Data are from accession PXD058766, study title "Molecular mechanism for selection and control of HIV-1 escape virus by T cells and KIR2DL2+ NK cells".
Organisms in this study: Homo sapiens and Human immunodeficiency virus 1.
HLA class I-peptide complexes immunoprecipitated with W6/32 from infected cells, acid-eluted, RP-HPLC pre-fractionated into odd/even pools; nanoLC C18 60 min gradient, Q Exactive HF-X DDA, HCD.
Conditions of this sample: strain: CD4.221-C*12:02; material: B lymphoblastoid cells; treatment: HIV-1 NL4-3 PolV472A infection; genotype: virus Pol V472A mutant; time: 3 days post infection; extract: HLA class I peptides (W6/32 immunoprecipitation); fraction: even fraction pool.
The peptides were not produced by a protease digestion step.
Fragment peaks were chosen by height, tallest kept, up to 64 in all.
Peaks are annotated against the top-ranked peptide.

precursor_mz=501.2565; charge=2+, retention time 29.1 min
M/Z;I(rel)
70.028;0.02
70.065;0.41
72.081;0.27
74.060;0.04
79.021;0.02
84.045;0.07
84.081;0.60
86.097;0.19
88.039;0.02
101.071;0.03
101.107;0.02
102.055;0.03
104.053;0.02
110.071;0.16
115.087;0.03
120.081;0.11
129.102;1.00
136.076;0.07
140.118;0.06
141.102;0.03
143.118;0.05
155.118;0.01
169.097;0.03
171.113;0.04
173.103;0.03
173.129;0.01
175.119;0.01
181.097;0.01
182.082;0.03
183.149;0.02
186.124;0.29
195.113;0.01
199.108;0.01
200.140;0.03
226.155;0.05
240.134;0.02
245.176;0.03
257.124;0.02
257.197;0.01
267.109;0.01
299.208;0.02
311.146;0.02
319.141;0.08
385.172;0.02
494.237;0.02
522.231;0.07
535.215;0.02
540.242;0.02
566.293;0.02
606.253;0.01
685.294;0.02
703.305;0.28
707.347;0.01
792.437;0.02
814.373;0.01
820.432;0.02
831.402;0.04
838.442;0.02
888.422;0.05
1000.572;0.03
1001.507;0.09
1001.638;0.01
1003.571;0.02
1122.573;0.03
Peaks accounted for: Imm-K-NH3 84.081, Imm-P 70.065, y6+ 703.305, Imm-L/I 86.097, Imm-H 110.071, p+ 1001.507, y2+ 319.141, Imm-E-H2O 84.045, int(PASEH) 522.231, Imm-Y 136.076, y8+ 888.422, a2+ 143.118, b2+ 171.113, y7+ 831.402, Imm-E 102.055, y1+ 182.082, b3+ 299.208, a8+ 792.437, b8+ 820.432, y4+ 535.215, Imm-K 101.107, y6-H2O+ 685.294, int(PASE) 385.172, y5+ 606.253, y7-NH3+ 814.373
Possible sequences:
  IGKPASEHY (99%)
Modified residues: none
Molecular formula: C45H68N12O14
Precursor mass error: +0.7 ppm
Intensity explained: 50%
Source protein: Anaphase-promoting complex subunit 15 (ANAPC15, P60006)
Precursor neutral mass: 1000.498 Da
Residues whose order the peaks leave open: S6-E7